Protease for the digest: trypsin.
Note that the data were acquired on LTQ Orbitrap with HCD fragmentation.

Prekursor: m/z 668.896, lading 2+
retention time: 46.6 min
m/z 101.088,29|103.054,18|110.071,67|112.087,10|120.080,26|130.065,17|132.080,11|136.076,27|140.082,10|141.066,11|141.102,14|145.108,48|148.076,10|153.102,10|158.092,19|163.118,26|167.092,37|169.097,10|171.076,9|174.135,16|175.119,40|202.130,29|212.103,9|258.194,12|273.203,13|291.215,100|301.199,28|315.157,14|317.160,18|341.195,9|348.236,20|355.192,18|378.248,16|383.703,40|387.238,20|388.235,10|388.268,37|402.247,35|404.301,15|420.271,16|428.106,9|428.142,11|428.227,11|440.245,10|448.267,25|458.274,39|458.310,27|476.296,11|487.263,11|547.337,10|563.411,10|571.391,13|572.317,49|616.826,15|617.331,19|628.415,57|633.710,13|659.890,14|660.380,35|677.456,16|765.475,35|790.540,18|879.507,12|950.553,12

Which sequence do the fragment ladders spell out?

The precursor, m/z 668.896 with charge state 2+, has neutral mass 1335.777 Da.

With water plus a proton (19.018) as the starting point, the y ladder from the C-terminus reads:
y1 175.119: +156.101 = R
y? 458.310: +283.191 = an unread stretch
y? 571.391: +113.081 = L/I
y? 628.415: +57.024 = G
y? 765.475: +137.060 = H
y? 950.553: +185.078 = maybe A + N, or G + Q; order not shown
The whole peptide (MH+) lies 386.23 above the last y ion, matching maybe E + L/I, after taking off the terminal +144.10; order not shown

b ladder as read from the N-terminus, with a proton (1.007) as the base:
b1 258.194: +257.187 = L/I with the terminal +144.10
b2 387.238: +129.044 = E
b3 458.274: +71.036 = A
b4 572.317: +114.043 = N

From these steps alone: (+144.10)-LEANHGL[283.191 Da]R. L stands for leucine or isoleucine, which have the same mass.

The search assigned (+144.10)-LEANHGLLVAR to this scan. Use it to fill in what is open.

283.191 Da is LVA, whose residues add up to 283.190.
Whole peptide: calculated 1335.774 Da, measured 1335.777.

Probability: 99%
Annotation:
* 175.119 = y1 +R
* 458.310 = y4 +LVA
* 571.391 = y5 +L
* 628.415 = y6 +G
* 765.475 = y7 +H
* 950.553 = y9 +AN
* 258.194 = b1 +(+144.10)-L
* 387.238 = b2 +E
* 458.274 = b3 +A
* 572.317 = b4 +N
* 355.192 = b5++ +H
* 383.703 = b6++ +G
* 440.245 = b7++ +L
* 158.092 = y1-NH3
* 659.890 = precursor-H2O++
* 660.380 = precursor-NH3++
* 110.071 = imm(H)
* 112.087 = imm(R-NH3)
* 145.108 = intact tag